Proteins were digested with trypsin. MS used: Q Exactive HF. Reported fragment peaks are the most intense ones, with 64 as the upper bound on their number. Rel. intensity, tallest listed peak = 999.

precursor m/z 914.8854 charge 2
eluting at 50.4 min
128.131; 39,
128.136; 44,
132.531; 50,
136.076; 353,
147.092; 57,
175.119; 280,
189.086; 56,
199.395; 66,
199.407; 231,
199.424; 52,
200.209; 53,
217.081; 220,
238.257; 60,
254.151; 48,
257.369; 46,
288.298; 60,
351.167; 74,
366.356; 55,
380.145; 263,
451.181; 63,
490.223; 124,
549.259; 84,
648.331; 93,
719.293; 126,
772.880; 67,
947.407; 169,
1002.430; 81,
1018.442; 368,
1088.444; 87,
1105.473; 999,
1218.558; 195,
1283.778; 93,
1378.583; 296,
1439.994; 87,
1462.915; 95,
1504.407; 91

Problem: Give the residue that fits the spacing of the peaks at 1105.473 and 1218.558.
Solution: It works out to 113.085, which fits leucine or isoleucine (L/I) (residue mass 113.084).

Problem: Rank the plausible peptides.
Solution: {"SEYAC(+57.02)LSALDNDEADR": 0.99}

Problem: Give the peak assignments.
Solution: 136.08 (Imm-Y), 175.12 (y1), 189.09 (a2), 217.08 (b2), 380.15 (b3), 451.18 (b4), 490.22 (y4), 719.29 (y6), 947.41 (y8), 1018.44 (y9), 1088.44 (y10-17), 1105.47 (y10), 1218.56 (y11), 1378.58 (y12)

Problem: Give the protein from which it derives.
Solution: Putative splicing factor (G4VNH9), residues 283 to 298 (shared; other genes: 1).